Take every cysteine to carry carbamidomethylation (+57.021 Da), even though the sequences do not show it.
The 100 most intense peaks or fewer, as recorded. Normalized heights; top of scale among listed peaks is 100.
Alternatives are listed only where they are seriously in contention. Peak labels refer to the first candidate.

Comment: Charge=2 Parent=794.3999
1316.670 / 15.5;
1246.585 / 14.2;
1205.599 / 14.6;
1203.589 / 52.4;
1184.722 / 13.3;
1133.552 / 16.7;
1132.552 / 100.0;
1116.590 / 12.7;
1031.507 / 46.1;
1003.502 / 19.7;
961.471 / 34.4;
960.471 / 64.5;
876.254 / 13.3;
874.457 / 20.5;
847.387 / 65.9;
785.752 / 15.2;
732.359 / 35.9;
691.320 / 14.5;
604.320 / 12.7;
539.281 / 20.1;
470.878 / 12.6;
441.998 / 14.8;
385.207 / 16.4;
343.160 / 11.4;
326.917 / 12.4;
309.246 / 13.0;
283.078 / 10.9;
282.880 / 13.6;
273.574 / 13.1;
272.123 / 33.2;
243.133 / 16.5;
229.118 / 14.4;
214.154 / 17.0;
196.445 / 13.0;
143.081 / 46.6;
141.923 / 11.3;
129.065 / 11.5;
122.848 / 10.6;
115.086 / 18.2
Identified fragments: 115.086 = a2, 143.081 = b2, 229.118 = int(LD), 243.133 = int(EL), 272.123 = b3, 385.207 = b4, 539.281 = b6-H2O, 732.359 = y6, 847.387 = y7, 960.471 = y8, 961.471 = y8+i, 1031.507 = y9, 1132.552 = y10, 1133.552 = y10+i, 1203.589 = y11, 1316.670 = y12
Assignment: AAELATALDESLNNR (prob. 99%)
Calculated mass: 1586.7900 Da; Precursor mass error: -3.0 ppm; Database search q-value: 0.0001; Protein: N-alpha-acetyltransferase 15, NatA auxiliary subunit (NAA15, A0A671YSV6)

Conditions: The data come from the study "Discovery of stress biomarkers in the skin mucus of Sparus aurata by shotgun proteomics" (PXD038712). The sample was sourced from Sparus aurata. Sample details: material: skin mucus; treatment: hypoxia. Proteins were subjected to digestion with trypsin. What were the spectra measured on? Q Exactive.